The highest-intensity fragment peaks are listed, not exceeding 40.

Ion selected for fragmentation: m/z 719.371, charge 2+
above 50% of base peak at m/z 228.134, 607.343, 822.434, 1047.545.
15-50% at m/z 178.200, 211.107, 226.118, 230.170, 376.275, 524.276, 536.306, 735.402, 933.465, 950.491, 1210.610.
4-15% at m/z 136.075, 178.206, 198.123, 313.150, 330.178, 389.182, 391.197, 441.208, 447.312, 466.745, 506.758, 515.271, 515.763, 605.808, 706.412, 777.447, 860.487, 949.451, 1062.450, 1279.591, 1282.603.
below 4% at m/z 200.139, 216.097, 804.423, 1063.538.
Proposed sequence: VQYPQSQAC(+57.02)K(+229.16) (99%)
Cleavages seen: 8 of 9 | Source protein: Cytoplasmic dynein 1 heavy chain 1 (Dync1h1, Q9JHU4)
Ions assigned: {"y7": 1047.545, "y5": 822.434, "y3": 607.343, "b2": 228.134, "y2": 536.306, "y1": 376.275, "y7++": 524.276, "PQ internal": 226.118, "y8": 1210.610, "y4": 735.402, "tag ion": 230.170, "y6": 950.491, "b2-NH3": 211.107, "y6-NH3": 933.465, "y8++": 605.808, "y6-H2O++": 466.745, "PQS internal": 313.150, "y7-NH3++": 515.763, "y7-H2O++": 515.271, "PQ-CO internal": 198.123, "b3": 391.197, "Imm-Y": 136.075, "QYP internal": 389.182, "PQSQ internal": 441.208, "y5-H2O": 804.423, "QS internal": 216.097, "a2": 200.139}

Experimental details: Sample from Mus musculus. Experimental condition: run type: fraction series; material: liver; genotype: Hlcs floxed; time: 24 h fasted; tmt mix: eGFP-injected control and iCre-injected Hlcs liver knockout; fraction: 11. Peptides were produced with trypsin as the protease. MS2 spectra: HCD, acquired on Orbitrap Fusion Lumos.